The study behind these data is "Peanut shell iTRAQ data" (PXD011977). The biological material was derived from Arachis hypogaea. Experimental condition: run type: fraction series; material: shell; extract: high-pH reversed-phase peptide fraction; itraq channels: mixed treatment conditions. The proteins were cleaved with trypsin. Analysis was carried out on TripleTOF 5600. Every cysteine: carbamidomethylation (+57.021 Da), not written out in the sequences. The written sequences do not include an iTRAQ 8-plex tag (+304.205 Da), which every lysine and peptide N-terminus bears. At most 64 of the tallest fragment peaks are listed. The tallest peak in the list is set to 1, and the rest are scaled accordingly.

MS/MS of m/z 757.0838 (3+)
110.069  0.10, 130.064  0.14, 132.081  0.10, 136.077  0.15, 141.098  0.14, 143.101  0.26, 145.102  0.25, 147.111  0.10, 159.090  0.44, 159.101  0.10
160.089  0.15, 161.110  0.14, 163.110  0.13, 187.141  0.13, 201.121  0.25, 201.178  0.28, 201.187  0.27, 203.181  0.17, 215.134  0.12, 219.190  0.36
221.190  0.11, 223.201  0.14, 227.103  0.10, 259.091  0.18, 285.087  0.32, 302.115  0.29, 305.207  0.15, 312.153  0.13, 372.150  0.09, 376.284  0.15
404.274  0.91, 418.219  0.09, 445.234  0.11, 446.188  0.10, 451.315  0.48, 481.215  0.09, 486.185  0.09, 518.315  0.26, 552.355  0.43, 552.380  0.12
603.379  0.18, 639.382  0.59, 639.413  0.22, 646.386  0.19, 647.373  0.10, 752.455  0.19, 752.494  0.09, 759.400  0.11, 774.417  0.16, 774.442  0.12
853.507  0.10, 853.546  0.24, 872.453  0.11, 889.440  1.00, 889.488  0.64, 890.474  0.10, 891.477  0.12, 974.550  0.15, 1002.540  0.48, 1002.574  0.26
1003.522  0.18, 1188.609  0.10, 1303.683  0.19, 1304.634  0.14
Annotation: 451.315 (y(1) +K) | 552.355 (y(2) +T) | 639.382 (y(3) +S) | 752.494 (y(4) +L) | 853.546 (y(5) +T) | 404.274 (b(1) +V) | 518.315 (b(2) +N) | 646.386 (b(3) +Q) | 774.442 (b(4) +Q) | 1002.540 (b(6) +DI) | 1188.609 (b(7) +W) | 1303.683 (b(8) +D) | 872.453 (b(5)-NH3) | 376.284 (a(1)) | 974.550 (a(6)) | 372.150 (internal-QQD) | 159.090 (imm W)
Peptide candidates:
  VNQQDIWDITLSTK | 0.99
Modified residues: only the fixed ones
Formula: C87[13C]14H165N25[15N]2O31
Monoisotopic mass: 2268.2575 Da
Mass error: -12.3 ppm
Backbone bonds with an ion: 12 of 13
Observed mass: 2268.230 Da
Order not fixed by the main ion series: D5-I6